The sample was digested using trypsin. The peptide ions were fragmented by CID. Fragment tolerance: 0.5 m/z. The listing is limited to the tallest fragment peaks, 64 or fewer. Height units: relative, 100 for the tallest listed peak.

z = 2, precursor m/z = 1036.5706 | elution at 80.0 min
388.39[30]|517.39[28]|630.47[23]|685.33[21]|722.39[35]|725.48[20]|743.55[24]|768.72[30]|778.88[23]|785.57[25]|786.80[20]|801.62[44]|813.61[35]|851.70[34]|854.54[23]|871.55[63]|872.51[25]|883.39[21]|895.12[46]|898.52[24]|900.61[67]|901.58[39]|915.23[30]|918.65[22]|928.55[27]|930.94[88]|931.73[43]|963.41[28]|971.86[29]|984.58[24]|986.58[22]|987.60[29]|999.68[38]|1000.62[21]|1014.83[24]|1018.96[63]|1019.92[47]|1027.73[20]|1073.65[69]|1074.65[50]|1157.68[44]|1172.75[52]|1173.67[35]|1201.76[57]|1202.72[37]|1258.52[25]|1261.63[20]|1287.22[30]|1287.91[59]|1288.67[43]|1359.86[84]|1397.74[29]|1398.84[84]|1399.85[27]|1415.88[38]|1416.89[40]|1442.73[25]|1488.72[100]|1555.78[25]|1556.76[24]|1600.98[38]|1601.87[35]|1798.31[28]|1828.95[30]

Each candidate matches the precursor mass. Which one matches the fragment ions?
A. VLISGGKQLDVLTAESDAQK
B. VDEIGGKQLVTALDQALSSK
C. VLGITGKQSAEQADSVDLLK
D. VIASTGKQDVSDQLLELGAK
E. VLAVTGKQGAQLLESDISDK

Candidate D. Number of matched b and y ions: 5 for A, 3 for B, 6 for C, 23 for D and 6 for E.

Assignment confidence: 99%
Fragment ions: 388.39 [y4], 517.39 [y5], 630.47 [y6], 725.48 [y7-H2O], 743.55 [y7], 785.57 [b8], 851.70 [y16++], 854.54 [y8-NH3], 871.55 [y8], 872.51 [y8 13C], 895.12 [y17++], 900.61 [b9], 901.58 [b9 13C], 930.94 [y18++], 986.58 [y9], 999.68 [b10], 1000.62 [b10 13C], 1027.73 [parent-H2O++], 1073.65 [y10], 1074.65 [y10 13C], 1172.75 [y11], 1173.67 [y11 13C], 1201.76 [b12], 1202.72 [b12 13C], 1287.91 [y12], 1415.88 [y13], 1416.89 [y13 13C], 1442.73 [b14], 1600.98 [y15], 1601.87 [y15 13C]